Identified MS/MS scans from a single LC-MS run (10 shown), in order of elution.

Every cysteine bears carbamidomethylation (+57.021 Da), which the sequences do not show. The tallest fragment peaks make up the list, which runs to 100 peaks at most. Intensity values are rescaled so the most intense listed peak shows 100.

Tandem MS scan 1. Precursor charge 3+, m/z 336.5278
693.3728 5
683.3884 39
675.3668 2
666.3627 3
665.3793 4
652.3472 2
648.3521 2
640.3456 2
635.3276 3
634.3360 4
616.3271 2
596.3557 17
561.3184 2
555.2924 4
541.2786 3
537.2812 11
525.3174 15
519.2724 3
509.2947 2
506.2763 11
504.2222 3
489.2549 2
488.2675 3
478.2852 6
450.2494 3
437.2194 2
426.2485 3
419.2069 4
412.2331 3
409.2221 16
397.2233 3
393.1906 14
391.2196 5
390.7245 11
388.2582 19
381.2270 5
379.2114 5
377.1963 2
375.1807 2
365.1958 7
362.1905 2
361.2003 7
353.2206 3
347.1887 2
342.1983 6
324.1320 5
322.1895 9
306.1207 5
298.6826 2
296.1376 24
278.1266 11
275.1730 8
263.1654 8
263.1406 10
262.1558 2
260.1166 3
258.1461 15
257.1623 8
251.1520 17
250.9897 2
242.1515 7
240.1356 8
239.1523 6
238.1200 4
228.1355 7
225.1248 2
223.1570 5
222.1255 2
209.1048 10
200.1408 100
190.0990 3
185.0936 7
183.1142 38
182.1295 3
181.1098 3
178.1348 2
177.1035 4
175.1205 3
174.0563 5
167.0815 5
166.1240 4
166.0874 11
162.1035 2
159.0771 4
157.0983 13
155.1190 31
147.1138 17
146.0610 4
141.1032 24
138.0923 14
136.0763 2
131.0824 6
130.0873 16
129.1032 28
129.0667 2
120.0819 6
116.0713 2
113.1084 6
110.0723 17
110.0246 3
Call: NLPSAHLQK (very high)
Formula: C44H74N14O13 | Theoretical neutral mass: 1006.5560 Da | Intensity explained: 54% | Cleavages seen: 7 of 8 | Measured neutral mass: 1006.562 Da
Annotation: [(147.1138, "y1"), (275.1730, "y2"), (138.0923, "y2++"), (388.2582, "y3"), (525.3174, "y4"), (263.1654, "y4++"), (596.3557, "y5"), (298.6826, "y5++"), (683.3884, "y6"), (342.1983, "y6++"), (390.7245, "y7++"), (228.1355, "b2"), (129.1032, "y1-H2O"), (130.0873, "y1-NH3"), (257.1623, "y2-H2O"), (258.1461, "y2-NH3"), (665.3793, "y6-H2O"), (666.3627, "y6-NH3"), (200.1408, "a2"), (278.1266, "internal SAH-H2O"), (296.1376, "internal SAH"), (322.1895, "internal AHL"), (379.2114, "internal HLQ"), (393.1906, "internal PSAH"), (409.2221, "internal SAHL"), (450.2494, "internal AHLQ"), (506.2763, "internal PSAHL"), (634.3360, "internal PSAHLQ"), (110.0723, "imm(H)")]

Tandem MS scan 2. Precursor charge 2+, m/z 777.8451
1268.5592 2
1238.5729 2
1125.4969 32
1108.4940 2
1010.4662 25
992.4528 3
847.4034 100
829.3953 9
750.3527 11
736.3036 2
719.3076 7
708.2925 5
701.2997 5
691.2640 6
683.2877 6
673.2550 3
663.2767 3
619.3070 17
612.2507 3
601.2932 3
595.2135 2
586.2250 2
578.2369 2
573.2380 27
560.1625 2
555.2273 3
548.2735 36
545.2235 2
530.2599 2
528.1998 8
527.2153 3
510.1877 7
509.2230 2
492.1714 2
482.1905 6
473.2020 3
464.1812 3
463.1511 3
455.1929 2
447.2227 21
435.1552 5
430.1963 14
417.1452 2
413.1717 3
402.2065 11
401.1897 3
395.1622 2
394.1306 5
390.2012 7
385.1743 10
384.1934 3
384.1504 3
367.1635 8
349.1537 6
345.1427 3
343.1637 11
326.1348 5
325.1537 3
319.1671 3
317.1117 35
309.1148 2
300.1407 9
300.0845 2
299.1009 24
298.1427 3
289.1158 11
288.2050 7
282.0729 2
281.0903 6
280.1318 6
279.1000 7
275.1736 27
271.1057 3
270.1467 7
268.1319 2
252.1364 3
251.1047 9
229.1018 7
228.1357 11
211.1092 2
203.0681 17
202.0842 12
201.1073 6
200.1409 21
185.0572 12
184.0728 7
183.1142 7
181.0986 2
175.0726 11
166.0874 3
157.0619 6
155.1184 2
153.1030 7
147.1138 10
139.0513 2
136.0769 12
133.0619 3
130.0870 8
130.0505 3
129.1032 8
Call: DSNIDYPMATGDGAK (very high)
Formula: C64H99N17O26S | Theoretical neutral mass: 1553.6668 Da | Intensity explained: 75% | Cleavages seen: 12 of 14 | Measured neutral mass: 1553.676 Da
Annotation: [(147.1138, "y1"), (275.1736, "y3"), (390.2012, "y4"), (447.2227, "y5"), (548.2735, "y6"), (619.3070, "y7"), (750.3527, "y8"), (847.4034, "y9"), (1010.4662, "y10"), (1125.4969, "y11"), (1238.5729, "y12"), (203.0681, "b2"), (317.1117, "b3"), (430.1963, "b4"), (545.2235, "b5"), (708.2925, "b6"), (129.1032, "y1-H2O"), (130.0870, "y1-NH3"), (200.1409, "y2-H2O"), (530.2599, "y6-H2O"), (601.2932, "y7-H2O"), (367.1635, "y8-NH3++"), (829.3953, "y9-H2O"), (992.4528, "y10-H2O"), (185.0572, "b2-H2O"), (299.1009, "b3-H2O"), (300.0845, "b3-NH3"), (413.1717, "b4-NH3"), (527.2153, "b5-H2O"), (528.1998, "b5-NH3"), (691.2640, "b6-NH3"), (175.0726, "a2"), (289.1158, "a3"), (184.0728, "internal SN-H2O"), (201.1073, "internal PM-CO"), (202.0842, "internal SN"), (228.1357, "internal NI"), (229.1018, "internal PM"), (251.1047, "internal DY-CO"), (279.1000, "internal DY"), (300.1407, "internal PMA"), (343.1637, "internal NID"), (345.1427, "internal ATGD"), (401.1897, "internal PMAT"), (573.2380, "internal PMATGD"), (136.0769, "imm(Y)")]

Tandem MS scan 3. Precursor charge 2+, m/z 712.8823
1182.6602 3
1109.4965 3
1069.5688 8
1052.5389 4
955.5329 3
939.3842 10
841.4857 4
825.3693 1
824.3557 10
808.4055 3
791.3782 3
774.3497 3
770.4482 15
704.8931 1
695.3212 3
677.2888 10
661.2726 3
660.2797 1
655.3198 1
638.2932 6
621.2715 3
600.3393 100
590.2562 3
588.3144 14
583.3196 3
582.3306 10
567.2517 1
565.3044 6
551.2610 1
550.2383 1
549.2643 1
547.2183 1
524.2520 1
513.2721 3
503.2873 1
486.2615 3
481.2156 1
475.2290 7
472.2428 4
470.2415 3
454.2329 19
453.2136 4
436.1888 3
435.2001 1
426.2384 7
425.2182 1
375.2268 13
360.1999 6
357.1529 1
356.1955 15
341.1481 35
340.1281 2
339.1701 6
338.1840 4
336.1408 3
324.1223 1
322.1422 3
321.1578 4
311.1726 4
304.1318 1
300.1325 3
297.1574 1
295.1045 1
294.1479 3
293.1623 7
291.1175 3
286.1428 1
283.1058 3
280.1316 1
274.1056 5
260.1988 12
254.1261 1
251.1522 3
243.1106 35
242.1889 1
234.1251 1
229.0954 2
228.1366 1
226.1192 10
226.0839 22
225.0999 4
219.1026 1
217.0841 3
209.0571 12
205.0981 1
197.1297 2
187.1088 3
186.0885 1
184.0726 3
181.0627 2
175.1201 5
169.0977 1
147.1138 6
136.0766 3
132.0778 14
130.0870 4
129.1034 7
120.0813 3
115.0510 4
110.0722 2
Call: NQINNAGIPQDLK (very high)
Formula: C60H101N19O21 | Theoretical neutral mass: 1423.7419 Da | Intensity explained: 63% | Cleavages seen: 10 of 12 | Measured neutral mass: 1423.750 Da
Annotation: [(147.1138, "y1"), (260.1988, "y2"), (375.2268, "y3"), (503.2873, "y4"), (600.3393, "y5"), (770.4482, "y7"), (841.4857, "y8"), (955.5329, "y9"), (1069.5688, "y10"), (1182.6602, "y11"), (243.1106, "b2"), (356.1955, "b3"), (470.2415, "b4"), (655.3198, "b6"), (129.1034, "y1-H2O"), (130.0870, "y1-NH3"), (242.1889, "y2-H2O"), (486.2615, "y4-NH3"), (582.3306, "y5-H2O"), (583.3196, "y5-NH3"), (1052.5389, "y10-NH3"), (225.0999, "b2-H2O"), (226.0839, "b2-NH3"), (338.1840, "b3-H2O"), (339.1701, "b3-NH3"), (453.2136, "b4-NH3"), (567.2517, "b5-NH3"), (638.2932, "b6-NH3"), (695.3212, "b7-NH3"), (808.4055, "b8-NH3"), (186.0885, "internal NA"), (226.1192, "internal PQ"), (228.1366, "internal IN"), (229.0954, "internal NN"), (300.1325, "internal NNA"), (341.1481, "internal PQD"), (357.1529, "internal NNAG"), (454.2329, "internal IPQD")]

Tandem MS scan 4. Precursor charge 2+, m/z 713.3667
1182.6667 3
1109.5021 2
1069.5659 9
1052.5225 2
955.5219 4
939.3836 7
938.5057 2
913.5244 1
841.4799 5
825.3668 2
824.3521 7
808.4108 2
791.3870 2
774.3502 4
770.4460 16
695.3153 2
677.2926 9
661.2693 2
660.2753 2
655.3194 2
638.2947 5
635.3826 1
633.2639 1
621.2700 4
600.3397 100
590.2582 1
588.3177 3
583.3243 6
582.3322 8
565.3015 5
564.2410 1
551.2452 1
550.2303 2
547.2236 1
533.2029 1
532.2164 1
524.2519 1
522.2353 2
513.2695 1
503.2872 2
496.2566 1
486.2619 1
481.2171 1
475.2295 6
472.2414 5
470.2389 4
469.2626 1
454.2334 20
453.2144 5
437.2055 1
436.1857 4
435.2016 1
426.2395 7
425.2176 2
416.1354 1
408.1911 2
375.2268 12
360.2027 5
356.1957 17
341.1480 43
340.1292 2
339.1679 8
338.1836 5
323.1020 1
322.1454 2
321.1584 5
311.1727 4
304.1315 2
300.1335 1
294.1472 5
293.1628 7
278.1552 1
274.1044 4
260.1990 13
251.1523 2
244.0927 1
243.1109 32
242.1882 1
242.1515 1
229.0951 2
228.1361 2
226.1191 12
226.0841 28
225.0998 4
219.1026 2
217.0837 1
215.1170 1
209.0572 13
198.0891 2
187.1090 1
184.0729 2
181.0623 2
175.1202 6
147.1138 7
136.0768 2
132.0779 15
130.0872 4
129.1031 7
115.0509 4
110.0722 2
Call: NQINNAGIPQDLK selected as M+1 (high)
Formula: C60H101N19O21 | Theoretical neutral mass: 1423.7419 Da | Intensity explained: 67% | Cleavages seen: 10 of 12 | Measured neutral mass: 1424.719 Da (M+1 peak)
Annotation: [(147.1138, "y1"), (260.1990, "y2"), (375.2268, "y3"), (503.2872, "y4"), (600.3397, "y5"), (770.4460, "y7"), (841.4799, "y8"), (955.5219, "y9"), (1069.5659, "y10"), (1182.6667, "y11"), (243.1109, "b2"), (356.1957, "b3"), (470.2389, "b4"), (655.3194, "b6"), (129.1031, "y1-H2O"), (130.0872, "y1-NH3"), (242.1882, "y2-H2O"), (486.2619, "y4-NH3"), (582.3322, "y5-H2O"), (938.5057, "y9-NH3"), (469.2626, "y9-H2O++"), (583.3243, "y11-NH3++"), (225.0998, "b2-H2O"), (226.0841, "b2-NH3"), (338.1836, "b3-H2O"), (339.1679, "b3-NH3"), (453.2144, "b4-NH3"), (638.2947, "b6-NH3"), (695.3153, "b7-NH3"), (215.1170, "a2"), (226.1191, "internal PQ"), (228.1361, "internal IN"), (229.0951, "internal NN"), (242.1515, "internal QI"), (244.0927, "internal QD"), (300.1335, "internal NNA"), (341.1480, "internal PQD"), (454.2334, "internal IPQD")]

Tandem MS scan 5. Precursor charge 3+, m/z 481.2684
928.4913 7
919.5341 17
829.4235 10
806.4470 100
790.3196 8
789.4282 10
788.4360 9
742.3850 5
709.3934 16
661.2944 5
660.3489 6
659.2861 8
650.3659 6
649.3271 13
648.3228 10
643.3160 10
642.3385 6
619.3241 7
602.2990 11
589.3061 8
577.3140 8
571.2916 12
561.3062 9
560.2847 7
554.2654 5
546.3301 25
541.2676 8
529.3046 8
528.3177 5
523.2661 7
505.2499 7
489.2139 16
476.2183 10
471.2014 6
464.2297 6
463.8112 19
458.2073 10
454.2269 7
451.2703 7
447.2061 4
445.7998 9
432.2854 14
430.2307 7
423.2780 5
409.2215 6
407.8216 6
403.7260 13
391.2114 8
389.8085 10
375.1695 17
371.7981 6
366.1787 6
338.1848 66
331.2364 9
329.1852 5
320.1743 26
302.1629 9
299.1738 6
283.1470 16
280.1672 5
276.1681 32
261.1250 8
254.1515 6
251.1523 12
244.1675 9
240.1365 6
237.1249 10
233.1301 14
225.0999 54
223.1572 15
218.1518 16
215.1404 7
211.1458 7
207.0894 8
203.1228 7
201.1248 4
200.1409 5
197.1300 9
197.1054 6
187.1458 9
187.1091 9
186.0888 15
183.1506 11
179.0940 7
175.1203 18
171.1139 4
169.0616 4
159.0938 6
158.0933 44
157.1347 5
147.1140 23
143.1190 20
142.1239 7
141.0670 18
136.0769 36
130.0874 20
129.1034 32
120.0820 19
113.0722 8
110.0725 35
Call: NAISHIPYNTLAK (very high)
Formula: C65H104N18O19 | Theoretical neutral mass: 1440.7725 Da | Intensity explained: 48% | Cleavages seen: 10 of 12 | Measured neutral mass: 1440.783 Da
Annotation: [(147.1140, "y1"), (218.1518, "y2"), (331.2364, "y3"), (432.2854, "y4"), (546.3301, "y5"), (709.3934, "y6"), (806.4470, "y7"), (403.7260, "y7++"), (919.5341, "y8"), (186.0888, "b2"), (299.1738, "b3"), (523.2661, "b5"), (129.1034, "y1-H2O"), (130.0874, "y1-NH3"), (200.1409, "y2-H2O"), (201.1248, "y2-NH3"), (528.3177, "y5-H2O"), (529.3046, "y5-NH3"), (788.4360, "y7-H2O"), (789.4282, "y7-NH3"), (169.0616, "b2-NH3"), (619.3241, "b6-NH3"), (158.0933, "a2"), (320.1743, "internal ISH-H2O"), (329.1852, "internal NTL"), (338.1848, "internal ISH"), (375.1695, "internal PYN"), (409.2215, "internal AISH"), (451.2703, "internal ISHI"), (476.2183, "internal PYNT"), (589.3061, "internal PYNTL"), (110.0725, "imm(H)"), (136.0769, "imm(Y)")]

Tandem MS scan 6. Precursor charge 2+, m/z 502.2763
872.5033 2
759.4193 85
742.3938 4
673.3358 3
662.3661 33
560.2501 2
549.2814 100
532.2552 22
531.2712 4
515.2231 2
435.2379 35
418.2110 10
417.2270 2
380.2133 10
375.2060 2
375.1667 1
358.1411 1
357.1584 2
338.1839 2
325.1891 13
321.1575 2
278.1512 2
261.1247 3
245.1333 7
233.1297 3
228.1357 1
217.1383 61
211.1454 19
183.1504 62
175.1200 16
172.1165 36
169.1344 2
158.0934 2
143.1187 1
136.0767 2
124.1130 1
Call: MLPINPYR (very high)
Formula: C46H74N12O11S | Theoretical neutral mass: 1002.5321 Da | Intensity explained: 90% | Cleavages seen: 7 of 7 | Measured neutral mass: 1002.538 Da
Annotation: [(175.1200, "y1"), (338.1839, "y2"), (435.2379, "y3"), (549.2814, "y4"), (662.3661, "y5"), (759.4193, "y6"), (380.2133, "y6++"), (872.5033, "y7"), (245.1333, "b2"), (158.0934, "y1-NH3"), (321.1575, "y2-NH3"), (417.2270, "y3-H2O"), (418.2110, "y3-NH3"), (531.2712, "y4-H2O"), (532.2552, "y4-NH3"), (742.3938, "y6-NH3"), (217.1383, "a2"), (183.1504, "internal LP-CO"), (211.1454, "internal LP"), (228.1357, "internal IN"), (233.1297, "internal PY-CO"), (261.1247, "internal PY"), (325.1891, "internal PIN"), (375.1667, "internal NPY"), (136.0767, "imm(Y)")]

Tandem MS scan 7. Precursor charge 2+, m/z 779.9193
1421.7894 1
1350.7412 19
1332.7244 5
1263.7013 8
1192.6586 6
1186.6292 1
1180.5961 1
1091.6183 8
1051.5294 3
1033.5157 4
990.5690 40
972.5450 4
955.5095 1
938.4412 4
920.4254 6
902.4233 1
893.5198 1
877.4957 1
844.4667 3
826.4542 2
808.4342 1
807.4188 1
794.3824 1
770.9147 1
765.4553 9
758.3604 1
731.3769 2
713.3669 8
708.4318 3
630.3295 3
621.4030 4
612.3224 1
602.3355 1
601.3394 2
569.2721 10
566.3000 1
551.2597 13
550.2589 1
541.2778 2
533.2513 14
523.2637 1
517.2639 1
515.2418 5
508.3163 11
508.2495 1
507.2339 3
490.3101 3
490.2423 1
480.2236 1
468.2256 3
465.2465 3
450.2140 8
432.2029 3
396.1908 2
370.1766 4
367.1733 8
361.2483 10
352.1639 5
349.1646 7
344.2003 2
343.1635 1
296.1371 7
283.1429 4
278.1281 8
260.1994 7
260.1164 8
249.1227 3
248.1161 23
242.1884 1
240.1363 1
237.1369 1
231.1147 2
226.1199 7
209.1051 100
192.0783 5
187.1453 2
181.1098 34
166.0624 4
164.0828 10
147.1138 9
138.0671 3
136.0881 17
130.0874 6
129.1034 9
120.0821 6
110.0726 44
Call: HASATTPQGSLFTLK (very high)
Formula: C69H111N19O22 | Theoretical neutral mass: 1557.8151 Da | Intensity explained: 75% | Cleavages seen: 14 of 14 | Measured neutral mass: 1557.824 Da
Annotation: [(147.1138, "y1"), (260.1994, "y2"), (361.2483, "y3"), (508.3163, "y4"), (621.4030, "y5"), (708.4318, "y6"), (765.4553, "y7"), (893.5198, "y8"), (990.5690, "y9"), (1091.6183, "y10"), (1192.6586, "y11"), (1263.7013, "y12"), (1350.7412, "y13"), (1421.7894, "y14"), (209.1051, "b2"), (296.1371, "b3"), (367.1733, "b4"), (468.2256, "b5"), (569.2721, "b6"), (794.3824, "b8"), (938.4412, "b10"), (1051.5294, "b11"), (129.1034, "y1-H2O"), (130.0874, "y1-NH3"), (242.1884, "y2-H2O"), (490.3101, "y4-H2O"), (972.5450, "y9-H2O"), (1332.7244, "y13-H2O"), (278.1281, "b3-H2O"), (349.1646, "b4-H2O"), (450.2140, "b5-H2O"), (551.2597, "b6-H2O"), (920.4254, "b10-H2O"), (1033.5157, "b11-H2O"), (517.2639, "b11-H2O++"), (1180.5961, "b12-H2O"), (181.1098, "a2"), (541.2778, "a6"), (770.9147, "precursor-H2O++"), (226.1199, "internal PQ"), (283.1429, "internal PQG"), (370.1766, "internal PQGS"), (630.3295, "internal PQGSLF"), (110.0726, "imm(H)"), (120.0821, "imm(F)")]

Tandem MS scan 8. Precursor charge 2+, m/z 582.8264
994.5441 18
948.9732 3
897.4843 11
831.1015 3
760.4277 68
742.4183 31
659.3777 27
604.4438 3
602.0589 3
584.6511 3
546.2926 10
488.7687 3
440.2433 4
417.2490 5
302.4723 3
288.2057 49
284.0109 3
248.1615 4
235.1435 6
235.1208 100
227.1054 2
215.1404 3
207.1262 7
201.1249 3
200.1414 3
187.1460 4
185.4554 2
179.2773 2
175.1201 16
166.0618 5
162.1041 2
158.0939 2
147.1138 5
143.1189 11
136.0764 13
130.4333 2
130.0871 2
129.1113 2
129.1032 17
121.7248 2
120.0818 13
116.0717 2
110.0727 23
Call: GLPHTLEELR (very high)
Formula: C51H85N15O16 | Theoretical neutral mass: 1163.6299 Da | Intensity explained: 78% | Cleavages seen: 8 of 9 | Measured neutral mass: 1163.638 Da
Annotation: [(175.1201, "y1"), (288.2057, "y2"), (417.2490, "y3"), (546.2926, "y4"), (659.3777, "y5"), (760.4277, "y6"), (897.4843, "y7"), (994.5441, "y8"), (158.0939, "y1-NH3"), (742.4183, "y6-H2O"), (440.2433, "y7-H2O++"), (488.7687, "y8-H2O++"), (143.1189, "a2"), (187.1460, "internal TL-CO"), (207.1262, "internal PH-CO"), (215.1404, "internal TL"), (235.1208, "internal PH"), (110.0727, "imm(H)")]

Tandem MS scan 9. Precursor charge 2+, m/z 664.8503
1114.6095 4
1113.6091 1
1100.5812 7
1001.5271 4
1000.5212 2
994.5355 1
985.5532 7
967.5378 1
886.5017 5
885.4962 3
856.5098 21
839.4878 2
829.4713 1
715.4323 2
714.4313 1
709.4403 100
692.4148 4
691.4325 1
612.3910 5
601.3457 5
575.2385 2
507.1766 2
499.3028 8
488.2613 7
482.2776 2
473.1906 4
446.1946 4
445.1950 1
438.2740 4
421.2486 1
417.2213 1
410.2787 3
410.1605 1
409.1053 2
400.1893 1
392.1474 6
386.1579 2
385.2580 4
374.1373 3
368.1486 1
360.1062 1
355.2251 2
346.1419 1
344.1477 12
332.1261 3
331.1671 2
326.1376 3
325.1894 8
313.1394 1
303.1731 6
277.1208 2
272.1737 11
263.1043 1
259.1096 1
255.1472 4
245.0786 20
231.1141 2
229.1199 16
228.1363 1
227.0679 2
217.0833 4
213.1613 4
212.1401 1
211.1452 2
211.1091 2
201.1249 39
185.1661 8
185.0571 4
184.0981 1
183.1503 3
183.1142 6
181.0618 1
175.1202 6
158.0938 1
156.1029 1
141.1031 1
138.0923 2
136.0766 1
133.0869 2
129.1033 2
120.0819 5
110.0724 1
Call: DLDEFPINLPR (very high)
Formula: C60H93N15O19 | Theoretical neutral mass: 1327.6772 Da | Intensity explained: 74% | Cleavages seen: 9 of 10 | Measured neutral mass: 1327.686 Da
Annotation: [(175.1202, "y1"), (272.1737, "y2"), (385.2580, "y3"), (499.3028, "y4"), (612.3910, "y5"), (709.4403, "y6"), (355.2251, "y6++"), (856.5098, "y7"), (985.5532, "y8"), (1100.5812, "y9"), (229.1199, "b2"), (344.1477, "b3"), (473.1906, "b4"), (158.0938, "y1-NH3"), (255.1472, "y2-NH3"), (482.2776, "y4-NH3"), (692.4148, "y6-NH3"), (839.4878, "y7-NH3"), (967.5378, "y8-H2O"), (211.1091, "b2-H2O"), (326.1376, "b3-H2O"), (201.1249, "a2"), (445.1950, "a4"), (183.1503, "internal PI-CO"), (211.1452, "internal PI"), (217.0833, "internal DE-CO"), (227.0679, "internal DE-H2O"), (228.1363, "internal IN"), (245.0786, "internal DE"), (259.1096, "internal EF-H2O"), (277.1208, "internal EF"), (325.1894, "internal PIN"), (374.1373, "internal DEF-H2O"), (392.1474, "internal DEF"), (438.2740, "internal PINL"), (120.0819, "imm(F)")]
Likely co-fragmented peptide: LVLDGNLLANQR (2+), giving b2 213.1613, y3 417.2213, y4 488.2613, y5 601.3457, y6 714.4313, y8 885.4962, y9 1000.5212, y10 1113.6091

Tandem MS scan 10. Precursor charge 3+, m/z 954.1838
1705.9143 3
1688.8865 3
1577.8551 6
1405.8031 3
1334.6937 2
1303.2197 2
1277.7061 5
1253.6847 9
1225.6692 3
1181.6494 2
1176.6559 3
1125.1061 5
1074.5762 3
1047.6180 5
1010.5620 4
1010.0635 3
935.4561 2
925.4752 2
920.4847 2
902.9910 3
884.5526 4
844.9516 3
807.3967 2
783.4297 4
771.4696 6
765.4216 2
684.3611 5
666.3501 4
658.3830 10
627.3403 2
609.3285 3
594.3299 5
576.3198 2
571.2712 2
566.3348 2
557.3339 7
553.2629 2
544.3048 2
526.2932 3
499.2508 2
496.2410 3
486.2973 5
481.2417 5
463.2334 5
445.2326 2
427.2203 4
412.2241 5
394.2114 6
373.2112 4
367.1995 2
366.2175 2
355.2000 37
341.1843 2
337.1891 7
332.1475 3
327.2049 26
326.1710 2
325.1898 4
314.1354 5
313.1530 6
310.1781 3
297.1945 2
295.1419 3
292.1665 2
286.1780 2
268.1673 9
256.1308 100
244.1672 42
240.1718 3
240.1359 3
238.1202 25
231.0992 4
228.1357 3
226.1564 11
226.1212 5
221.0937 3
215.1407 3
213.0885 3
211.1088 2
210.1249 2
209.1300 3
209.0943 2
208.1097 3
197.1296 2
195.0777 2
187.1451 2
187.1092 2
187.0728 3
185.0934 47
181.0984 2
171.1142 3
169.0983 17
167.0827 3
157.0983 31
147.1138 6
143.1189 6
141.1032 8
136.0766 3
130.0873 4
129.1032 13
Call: SPAVGSITETLVQGDKTEYLLTALEPK (very high)
Formula: C127H210N30O44 | Theoretical neutral mass: 2859.5117 Da | Intensity explained: 83% | Cleavages seen: 23 of 26 | Measured neutral mass: 2859.530 Da
Annotation: [(147.1138, "y1"), (244.1672, "y2"), (373.2112, "y3"), (187.1092, "y3++"), (486.2973, "y4"), (557.3339, "y5"), (658.3830, "y6"), (771.4696, "y7"), (884.5526, "y8"), (1047.6180, "y9"), (1176.6559, "y10"), (1277.7061, "y11"), (1405.8031, "y12"), (1577.8551, "y14"), (1705.9143, "y15"), (902.9910, "y16++"), (1010.0635, "y18++"), (1074.5762, "y19++"), (1125.1061, "y20++"), (1181.6494, "y21++"), (1253.6847, "y23++"), (1303.2197, "y24++"), (185.0934, "b2"), (256.1308, "b3"), (355.2000, "b4"), (412.2241, "b5"), (499.2508, "b6"), (129.1032, "y1-H2O"), (130.0873, "y1-NH3"), (226.1564, "y2-H2O"), (1688.8865, "y15-NH3"), (844.9516, "y15-NH3++"), (167.0827, "b2-H2O"), (238.1202, "b3-H2O"), (337.1891, "b4-H2O"), (394.2114, "b5-H2O"), (481.2417, "b6-H2O"), (594.3299, "b7-H2O"), (925.4752, "b10-H2O"), (157.0983, "a2"), (228.1357, "a3"), (327.2049, "a4"), (141.1032, "internal PA-CO"), (143.1189, "internal AV-CO"), (169.0983, "internal PA"), (171.1142, "internal AV"), (187.1451, "internal IT-CO"), (197.1296, "internal IT-H2O"), (213.0885, "internal TE-H2O"), (215.1407, "internal IT"), (231.0992, "internal TE"), (268.1673, "internal PAV"), (286.1780, "internal LTA"), (314.1354, "internal TET-H2O"), (325.1898, "internal PAVG"), (332.1475, "internal TET"), (445.2326, "internal ITET"), (136.0766, "imm(Y)"), (1010.5620, "y18++ M+1")]

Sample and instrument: The sample derives from Homo sapiens. Tandem mass spectra were obtained by HCD.